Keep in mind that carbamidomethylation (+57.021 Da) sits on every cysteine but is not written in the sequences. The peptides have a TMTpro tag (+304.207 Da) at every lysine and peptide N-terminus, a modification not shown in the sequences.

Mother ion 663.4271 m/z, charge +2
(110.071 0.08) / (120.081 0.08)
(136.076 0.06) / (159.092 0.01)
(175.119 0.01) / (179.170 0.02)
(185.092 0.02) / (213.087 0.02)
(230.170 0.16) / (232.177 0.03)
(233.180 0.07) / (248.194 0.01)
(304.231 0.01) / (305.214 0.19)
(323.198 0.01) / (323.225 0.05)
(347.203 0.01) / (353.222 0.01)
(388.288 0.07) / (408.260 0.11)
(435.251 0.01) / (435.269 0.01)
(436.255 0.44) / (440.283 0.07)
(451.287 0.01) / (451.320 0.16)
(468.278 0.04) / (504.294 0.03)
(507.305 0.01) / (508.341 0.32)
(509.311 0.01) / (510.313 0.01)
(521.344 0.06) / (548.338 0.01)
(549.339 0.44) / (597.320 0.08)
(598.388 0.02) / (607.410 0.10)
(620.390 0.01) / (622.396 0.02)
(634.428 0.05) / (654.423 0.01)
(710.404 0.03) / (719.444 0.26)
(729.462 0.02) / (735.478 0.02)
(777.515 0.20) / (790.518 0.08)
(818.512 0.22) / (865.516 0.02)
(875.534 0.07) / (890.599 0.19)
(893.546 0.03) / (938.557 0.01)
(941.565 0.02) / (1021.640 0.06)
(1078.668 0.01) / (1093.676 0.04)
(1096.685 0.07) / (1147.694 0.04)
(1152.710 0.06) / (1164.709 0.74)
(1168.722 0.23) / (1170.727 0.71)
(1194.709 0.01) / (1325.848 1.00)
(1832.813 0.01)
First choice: MLIGVGK (prob. 95%)
PTMs: only the fixed ones
Calculated monoisotopic mass: 1324.8398 Da
Explained intensity: 55%
Bonds covered: 5 of 6
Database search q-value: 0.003
Residues the ladder does not order: I3-G4
Ions assigned: cleaved tag = 305.214 | a1 = 408.260 | b1 = 436.255 | y1 = 451.320 | y2 = 508.341 | a2 = 521.344 | b2 = 549.339 | y3 = 607.410 | a3 = 634.428 | prec-H2O++ = 654.423 | b4 = 719.444 | y5 = 777.515 | a5 = 790.518 | b5 = 818.512 | b6 = 875.534 | y6 = 890.599 | prec = 1325.848

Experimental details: The sample was taken from Rattus norvegicus. Protein digestion was performed with trypsin. The instrument in this experiment was Q Exactive HF.